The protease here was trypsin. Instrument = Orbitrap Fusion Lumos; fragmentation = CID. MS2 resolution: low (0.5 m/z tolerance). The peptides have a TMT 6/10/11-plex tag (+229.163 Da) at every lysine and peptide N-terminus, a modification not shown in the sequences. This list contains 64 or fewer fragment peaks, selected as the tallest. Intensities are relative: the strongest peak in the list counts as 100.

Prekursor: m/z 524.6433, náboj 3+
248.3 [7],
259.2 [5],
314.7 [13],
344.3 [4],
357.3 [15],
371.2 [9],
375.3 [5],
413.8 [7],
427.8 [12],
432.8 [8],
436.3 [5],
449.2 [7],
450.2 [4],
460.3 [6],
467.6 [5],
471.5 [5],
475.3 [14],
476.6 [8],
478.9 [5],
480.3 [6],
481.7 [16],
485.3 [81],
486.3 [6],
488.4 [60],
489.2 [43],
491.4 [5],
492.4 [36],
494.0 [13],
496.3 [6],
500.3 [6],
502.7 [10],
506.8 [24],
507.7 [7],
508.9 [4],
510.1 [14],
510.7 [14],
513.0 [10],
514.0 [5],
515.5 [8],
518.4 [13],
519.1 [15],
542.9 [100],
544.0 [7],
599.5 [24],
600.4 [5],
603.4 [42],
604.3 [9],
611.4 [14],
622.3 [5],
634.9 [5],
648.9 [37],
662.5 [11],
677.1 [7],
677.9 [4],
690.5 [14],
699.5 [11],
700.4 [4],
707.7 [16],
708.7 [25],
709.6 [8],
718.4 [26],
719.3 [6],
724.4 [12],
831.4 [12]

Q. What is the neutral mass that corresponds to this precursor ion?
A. 1570.908 Da; that is (m/z − 1.00728) times 3.

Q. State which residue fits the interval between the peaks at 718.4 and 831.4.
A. Spacing 113.0 -> leucine or isoleucine (L/I), residue mass 113.1.

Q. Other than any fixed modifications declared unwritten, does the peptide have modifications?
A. No, none.

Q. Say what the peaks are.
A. 259.2 (y2-NH3) | 314.7 (b3(2+)) | 357.3 (y3-H2O) | 371.2 (b4(2+)) | 375.3 (y3) | 427.8 (b5(2+)) | 485.3 (b6(2+)) | 488.4 (y4) | 542.9 (b7(2+)) | 599.5 (b8(2+)) | 603.4 (y5) | 604.3 (y5 iso1) | 611.4 (b3-NH3) | 648.9 (b9(2+)) | 690.5 (b10-H2O(2+)) | 699.5 (b10(2+)) | 718.4 (y6) | 719.3 (y6 iso1) | 724.4 (b4-NH3) | 831.4 (y7)

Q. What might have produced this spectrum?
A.
1. RQNLLDDLVTR, 99%

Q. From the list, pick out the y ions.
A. y3, y4, y5, y6 and y7.

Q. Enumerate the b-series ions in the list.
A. b3, b4, b5, b6, b7, b8, b9 and b10.

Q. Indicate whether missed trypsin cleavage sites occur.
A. 1, located after R1.

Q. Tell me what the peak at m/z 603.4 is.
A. You are looking at y5 at m/z 603.4, which corresponds to the last 5 residues (DLVTR), charge 1+.